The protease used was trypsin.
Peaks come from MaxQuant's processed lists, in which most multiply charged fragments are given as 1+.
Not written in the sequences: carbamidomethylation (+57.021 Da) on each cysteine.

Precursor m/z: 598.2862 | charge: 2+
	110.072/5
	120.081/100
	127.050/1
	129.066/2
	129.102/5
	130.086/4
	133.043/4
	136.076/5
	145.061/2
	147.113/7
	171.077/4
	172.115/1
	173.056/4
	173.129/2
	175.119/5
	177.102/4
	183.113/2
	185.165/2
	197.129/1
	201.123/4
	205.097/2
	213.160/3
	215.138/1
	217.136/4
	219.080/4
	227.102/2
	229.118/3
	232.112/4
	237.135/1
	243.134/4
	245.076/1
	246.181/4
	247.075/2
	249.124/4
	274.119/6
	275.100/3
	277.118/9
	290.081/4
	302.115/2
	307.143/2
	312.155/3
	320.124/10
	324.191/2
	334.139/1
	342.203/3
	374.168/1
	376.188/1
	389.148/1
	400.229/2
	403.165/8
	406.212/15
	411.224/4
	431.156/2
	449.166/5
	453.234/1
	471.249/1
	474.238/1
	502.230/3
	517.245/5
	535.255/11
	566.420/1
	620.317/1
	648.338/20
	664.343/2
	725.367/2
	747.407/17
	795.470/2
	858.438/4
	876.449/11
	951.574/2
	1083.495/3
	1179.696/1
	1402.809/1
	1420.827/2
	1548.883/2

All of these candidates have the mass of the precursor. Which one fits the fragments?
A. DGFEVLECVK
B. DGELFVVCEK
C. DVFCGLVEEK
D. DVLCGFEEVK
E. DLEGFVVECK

A fits best. A count of matched b and y ions gives 10 for A, 3 for B, 1 for C, 2 for D and 4 for E.

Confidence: 99%
Ions assigned: 147.113 -> y1, 246.181 -> y2, 406.212 -> y3, 535.255 -> y4, 648.338 -> y5, 747.407 -> y6, 876.449 -> y7, 173.056 -> b2, 320.124 -> b3, 449.166 -> b4, 129.102 -> y1-18, 130.086 -> y1-17, 517.245 -> y4-18, 858.438 -> y7-18, 302.115 -> b3-18, 431.156 -> b4-18, 145.061 -> a2, 177.102 -> int(GF-28), 185.165 -> int(VL-28), 201.123 -> int(EV-28), 205.097 -> int(GF), 213.160 -> int(VL), 215.138 -> int(LE-28), 229.118 -> int(EV), 243.134 -> int(LE), 249.124 -> int(FE-28), 277.118 -> int(FE), 290.081 -> int(EC), 324.191 -> int(EVL-18), 334.139 -> int(GFE), 342.203 -> int(EVL), 376.188 -> int(FEV), 389.148 -> int(ECV), 403.165 -> int(LEC), 471.249 -> int(EVLE), 502.230 -> int(VLEC), 120.081 -> Imm-F, 133.043 -> Imm-C(cam)